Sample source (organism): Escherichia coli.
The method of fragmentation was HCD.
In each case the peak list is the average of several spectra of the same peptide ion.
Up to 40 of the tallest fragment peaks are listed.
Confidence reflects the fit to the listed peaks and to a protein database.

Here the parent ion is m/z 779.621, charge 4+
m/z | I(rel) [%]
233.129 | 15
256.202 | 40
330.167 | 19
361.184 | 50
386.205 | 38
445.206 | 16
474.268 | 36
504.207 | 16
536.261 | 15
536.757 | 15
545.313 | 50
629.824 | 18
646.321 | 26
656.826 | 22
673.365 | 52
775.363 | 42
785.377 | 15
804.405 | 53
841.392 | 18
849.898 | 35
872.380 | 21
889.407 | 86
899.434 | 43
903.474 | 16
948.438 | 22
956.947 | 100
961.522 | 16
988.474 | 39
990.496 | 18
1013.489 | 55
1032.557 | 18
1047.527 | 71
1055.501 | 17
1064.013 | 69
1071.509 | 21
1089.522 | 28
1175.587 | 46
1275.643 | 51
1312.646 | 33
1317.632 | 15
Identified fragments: 361.184 -> y3 +GER; 474.268 -> y4 +L; 673.365 -> y6 +QA; 804.405 -> y7 +M; 903.474 -> y8 +V; 1047.527 -> y10 +GS; 1175.587 -> y11 +Q; 1312.646 -> y12 +H; 656.826 -> y12(2+); 785.377 -> y14(2+) +EQ; 849.898 -> y15(2+) +E; 899.434 -> y16(2+) +V; 956.947 -> y17(2+) +D; 1013.489 -> y18(2+) +L; 1064.013 -> y19(2+) +T; 386.205 -> b3 +KQE; 646.321 -> b5 +PY; 775.363 -> b6 +E; 841.392 -> y15-17(2+); 948.438 -> y17-17(2+); 1055.501 -> y19-17(2+); 233.129 -> b4-18(2+); 872.380 -> b7-18; 536.757 -> b9-18(2+); 330.167 -> int TLD
Top hit: KQEPYEN(+0.98)VTLDVEEQHQGSVMQALGER 98%
Formula: C131H207N37O49S; Share of listed intensity explained: 68%; Stretches of unproven order: K1-E3, P4-Y5, N7-V8, E14-Q15, G18-S19, Q22-A23, G25-R27